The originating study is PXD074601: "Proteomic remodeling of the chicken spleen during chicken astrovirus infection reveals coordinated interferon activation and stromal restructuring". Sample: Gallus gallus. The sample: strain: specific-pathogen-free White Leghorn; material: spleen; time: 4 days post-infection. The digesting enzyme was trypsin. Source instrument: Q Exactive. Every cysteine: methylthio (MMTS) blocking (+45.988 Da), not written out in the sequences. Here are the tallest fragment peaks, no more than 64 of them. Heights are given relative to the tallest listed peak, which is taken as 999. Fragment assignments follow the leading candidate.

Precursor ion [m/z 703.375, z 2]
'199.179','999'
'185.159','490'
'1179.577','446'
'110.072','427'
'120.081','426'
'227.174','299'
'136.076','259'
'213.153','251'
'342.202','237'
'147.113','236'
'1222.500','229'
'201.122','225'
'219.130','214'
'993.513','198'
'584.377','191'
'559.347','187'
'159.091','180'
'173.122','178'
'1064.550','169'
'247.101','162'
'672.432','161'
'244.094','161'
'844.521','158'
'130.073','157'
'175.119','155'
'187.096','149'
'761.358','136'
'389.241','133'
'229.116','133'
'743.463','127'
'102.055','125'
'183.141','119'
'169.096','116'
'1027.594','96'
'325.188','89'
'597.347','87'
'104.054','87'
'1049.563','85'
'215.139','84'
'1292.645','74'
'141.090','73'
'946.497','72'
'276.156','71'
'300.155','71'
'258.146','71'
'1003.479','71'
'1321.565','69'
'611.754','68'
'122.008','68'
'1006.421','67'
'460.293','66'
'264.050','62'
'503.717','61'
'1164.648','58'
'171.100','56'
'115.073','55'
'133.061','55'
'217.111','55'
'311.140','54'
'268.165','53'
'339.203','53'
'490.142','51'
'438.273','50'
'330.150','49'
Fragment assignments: 147.113 = y1, 276.156 = y2, 389.241 = y3, 559.347 = y5, 672.432 = y6, 743.463 = y7, 844.521 = y8, 993.513 = y9, 1064.550 = y10, 1179.577 = y11, 227.174 = b2, 342.202 = b3, 258.146 = y2-H2O, 199.179 = a2, 300.155 = internal-LDA, 102.055 = imm. E
First choice: LLDACTALGLLEK
Match confidence: 0.99
Elemental formula: C61H108N14O19S2
Monoisotopic mass: 1404.7357 Da
Share of listed intensity explained: 37%
Bonds covered: 10 of 12
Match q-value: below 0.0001
Protein: Acetylserotonin O-methyltransferase like (ASMTL, E1BY36)
Neutral mass: 1404.735 Da
Order not shown by the fragments: G9-L10